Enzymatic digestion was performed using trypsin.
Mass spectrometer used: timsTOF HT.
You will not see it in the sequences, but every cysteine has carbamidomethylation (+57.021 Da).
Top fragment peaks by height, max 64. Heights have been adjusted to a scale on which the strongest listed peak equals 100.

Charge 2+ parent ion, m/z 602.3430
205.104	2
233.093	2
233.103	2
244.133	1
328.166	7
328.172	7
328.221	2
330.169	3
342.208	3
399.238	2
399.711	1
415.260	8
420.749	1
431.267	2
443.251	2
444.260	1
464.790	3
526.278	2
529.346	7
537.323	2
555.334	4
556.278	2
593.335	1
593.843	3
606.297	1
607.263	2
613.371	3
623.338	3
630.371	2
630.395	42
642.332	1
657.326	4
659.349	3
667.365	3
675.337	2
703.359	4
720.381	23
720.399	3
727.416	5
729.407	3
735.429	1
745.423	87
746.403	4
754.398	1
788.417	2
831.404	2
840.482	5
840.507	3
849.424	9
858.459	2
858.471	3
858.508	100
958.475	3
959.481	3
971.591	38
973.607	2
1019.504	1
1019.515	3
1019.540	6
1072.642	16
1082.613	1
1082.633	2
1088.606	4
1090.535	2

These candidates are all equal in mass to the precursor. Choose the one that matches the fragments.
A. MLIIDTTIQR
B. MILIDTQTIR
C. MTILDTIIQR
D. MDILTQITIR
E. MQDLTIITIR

Answer: C
Ion types: b and y; matched: 2 for A, 1 for B, 9 for C, 2 for D and 1 for E.

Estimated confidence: secure, 99%
What each peak is: 205.104 a2, 233.093 b2, 328.166 b3-H2O, 330.169 internal-LDT, 399.238 y3-NH3, 420.749 y7-H2O++, 443.251 internal-TILD, 529.346 y4, 556.278 b5-H2O, 593.335 parent-H2O++, 613.371 y5-NH3, 630.395 y5, 657.326 b6-H2O, 675.337 b6, 727.416 y6-H2O, 745.423 y6, 788.417 b7, 858.508 y7, 971.591 y8, 1072.642 y9